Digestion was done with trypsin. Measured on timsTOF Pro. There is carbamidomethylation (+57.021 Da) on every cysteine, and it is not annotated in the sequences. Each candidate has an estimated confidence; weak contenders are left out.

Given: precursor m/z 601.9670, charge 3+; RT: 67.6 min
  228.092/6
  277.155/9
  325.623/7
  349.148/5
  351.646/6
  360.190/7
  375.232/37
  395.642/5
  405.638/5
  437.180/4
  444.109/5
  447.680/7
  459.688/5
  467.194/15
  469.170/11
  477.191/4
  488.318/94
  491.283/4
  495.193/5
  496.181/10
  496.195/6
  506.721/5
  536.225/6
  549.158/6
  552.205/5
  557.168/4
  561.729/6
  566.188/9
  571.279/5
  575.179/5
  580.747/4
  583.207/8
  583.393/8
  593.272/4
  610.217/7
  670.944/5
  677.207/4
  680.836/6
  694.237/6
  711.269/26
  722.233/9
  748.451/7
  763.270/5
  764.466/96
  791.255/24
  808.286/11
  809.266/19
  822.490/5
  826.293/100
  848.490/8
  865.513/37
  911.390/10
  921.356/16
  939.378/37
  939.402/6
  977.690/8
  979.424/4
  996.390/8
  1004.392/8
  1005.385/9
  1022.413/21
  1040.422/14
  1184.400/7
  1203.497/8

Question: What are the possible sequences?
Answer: NENHDTDITYLILSR
How sure: high, 99%

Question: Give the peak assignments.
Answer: 375.232 -> y3 +LSR, 488.318 -> y4 +I, 764.466 -> y6 +YL, 865.513 -> y7 +T, 495.193 -> b4, 610.217 -> b5 +D, 711.269 -> b6 +T, 826.293 -> b7 +D, 939.378 -> b8 +I, 1040.422 -> b9 +T, 1203.497 -> b10 +Y, 583.393 -> y5-H2O, 848.490 -> y7-NH3, 694.237 -> b6-NH3, 808.286 -> b7-H2O, 809.266 -> b7-NH3, 921.356 -> b8-H2O, 1022.413 -> b9-H2O, 277.155 -> internal-YL, 469.170 -> internal-HDTD, 491.283 -> internal-ITYL

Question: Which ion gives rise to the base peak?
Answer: You are looking at b7 at m/z 826.293, which corresponds to the first 7 residues (NENHDTD), charge 1+.

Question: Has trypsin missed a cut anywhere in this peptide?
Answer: Missed sites: 0.